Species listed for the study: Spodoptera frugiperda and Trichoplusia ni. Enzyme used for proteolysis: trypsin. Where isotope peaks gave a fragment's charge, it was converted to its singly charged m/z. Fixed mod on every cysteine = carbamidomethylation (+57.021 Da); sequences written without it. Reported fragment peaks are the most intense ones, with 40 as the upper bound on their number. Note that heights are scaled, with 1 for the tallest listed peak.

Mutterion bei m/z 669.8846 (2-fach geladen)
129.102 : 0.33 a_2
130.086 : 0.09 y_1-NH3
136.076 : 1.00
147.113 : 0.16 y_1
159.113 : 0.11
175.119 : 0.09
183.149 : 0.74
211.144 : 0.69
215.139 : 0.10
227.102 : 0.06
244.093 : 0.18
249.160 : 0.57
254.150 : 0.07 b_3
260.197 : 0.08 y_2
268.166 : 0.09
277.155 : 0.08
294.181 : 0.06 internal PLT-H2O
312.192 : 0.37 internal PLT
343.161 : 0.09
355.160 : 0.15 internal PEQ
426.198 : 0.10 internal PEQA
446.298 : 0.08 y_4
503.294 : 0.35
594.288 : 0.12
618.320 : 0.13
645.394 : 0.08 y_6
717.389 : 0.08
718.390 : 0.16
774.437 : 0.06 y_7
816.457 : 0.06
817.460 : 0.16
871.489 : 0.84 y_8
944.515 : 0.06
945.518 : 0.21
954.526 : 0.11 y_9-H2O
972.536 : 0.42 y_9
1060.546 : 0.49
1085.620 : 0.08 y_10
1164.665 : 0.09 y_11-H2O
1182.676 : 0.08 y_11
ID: GVPLTPEQASVLK (very strong, 99%)
Modifications: none
Calculated monoisotopic mass: 1337.7555 Da
Precursor mass error: -0.6 ppm
Explained intensity: 37%
Source protein: Ribosome assembly factor mrt4 (LOC118277504, A0A2H1W034)
Position in protein: 179-191
Organism: Spodoptera frugiperda
Residues the ladder does not order: G1-V2, Q8-A9, S10-V11